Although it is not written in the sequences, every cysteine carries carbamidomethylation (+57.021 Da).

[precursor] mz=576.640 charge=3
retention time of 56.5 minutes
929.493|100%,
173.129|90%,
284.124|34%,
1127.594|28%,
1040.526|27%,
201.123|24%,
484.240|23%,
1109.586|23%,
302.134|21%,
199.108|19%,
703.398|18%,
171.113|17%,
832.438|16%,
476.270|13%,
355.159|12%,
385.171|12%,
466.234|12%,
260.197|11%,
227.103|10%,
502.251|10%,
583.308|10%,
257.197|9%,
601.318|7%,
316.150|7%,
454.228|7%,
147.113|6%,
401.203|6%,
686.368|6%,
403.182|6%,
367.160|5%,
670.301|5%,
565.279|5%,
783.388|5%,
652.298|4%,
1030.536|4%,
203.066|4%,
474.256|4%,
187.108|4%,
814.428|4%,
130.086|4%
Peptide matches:
* TVDSVVPTPEQVSELK (0.99)
Elemental formula: C75H126N18O28
Share of listed intensity explained: 89%
Bond coverage: 12 of 15
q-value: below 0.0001
Source protein: UDP-N-acetylglucosamine diphosphorylase (SMACR_12608, A0A8S9A7S6)
Taxon: Sordaria macrospora
Order taken from the database: T1-V2, Q11-V12, S13-E14
Peak annotations:
929.493|100% <y(8)+>,
173.129|90% <a(2)+>,
284.124|34% <internal-VDS-H2O>,
1127.594|28% <y(10)+>,
1040.526|27% <none>,
201.123|24% <b(2)+>,
484.240|23% <b(5)-H2O+>,
1109.586|23% <y(10)-H2O+>,
302.134|21% <internal-VDS>,
199.108|19% <internal-PT>,
703.398|18% <y(6)+>,
171.113|17% <internal-PT-CO>,
832.438|16% <y(7)+>,
476.270|13% <y(4)+>,
355.159|12% <internal-PEQ>,
385.171|12% <b(4)-H2O+>,
466.234|12% <none>,
260.197|11% <y(2)+>,
227.103|10% <internal-PE>,
502.251|10% <b(5)+>,
583.308|10% <b(6)-H2O+>,
257.197|9% <none>,
601.318|7% <b(6)+>,
316.150|7% <b(3)+>,
454.228|7% <internal-PEQV>,
147.113|6% <y(1)+>,
401.203|6% <internal-VDSV>,
686.368|6% <y(6)-NH3+>,
403.182|6% <b(4)+>,
367.160|5% <none>,
670.301|5% <internal-PEQVSE>,
565.279|5% <none>,
783.388|5% <none>,
652.298|4% <none>,
1030.536|4% <y(9)+>,
203.066|4% <internal-DS>,
474.256|4% <a(5)+>,
187.108|4% <internal-SV>,
814.428|4% <y(7)-H2O+>,
130.086|4% <y(1)-NH3+>

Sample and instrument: The sample under study is from Sordaria macrospora. The protease used was trypsin.